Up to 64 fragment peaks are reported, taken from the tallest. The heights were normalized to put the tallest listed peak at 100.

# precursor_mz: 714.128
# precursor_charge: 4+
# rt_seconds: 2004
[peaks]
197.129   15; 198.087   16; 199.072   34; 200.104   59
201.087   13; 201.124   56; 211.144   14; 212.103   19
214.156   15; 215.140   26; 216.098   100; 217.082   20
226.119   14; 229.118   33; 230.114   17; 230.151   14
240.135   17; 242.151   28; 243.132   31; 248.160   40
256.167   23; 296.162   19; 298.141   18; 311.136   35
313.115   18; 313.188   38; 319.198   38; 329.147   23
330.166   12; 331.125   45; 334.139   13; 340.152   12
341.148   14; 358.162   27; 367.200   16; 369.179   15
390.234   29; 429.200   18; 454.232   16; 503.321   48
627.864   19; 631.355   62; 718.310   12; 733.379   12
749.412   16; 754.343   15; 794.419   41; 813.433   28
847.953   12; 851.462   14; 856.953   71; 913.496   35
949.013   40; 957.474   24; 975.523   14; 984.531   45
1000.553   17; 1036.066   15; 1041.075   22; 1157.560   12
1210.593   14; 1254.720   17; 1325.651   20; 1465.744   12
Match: no reliable match

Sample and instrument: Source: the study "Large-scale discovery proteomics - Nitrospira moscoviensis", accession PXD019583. The biological source of the sample is Nitrospira moscoviensis. Proteins were digested with trypsin. Data were collected on Q Exactive.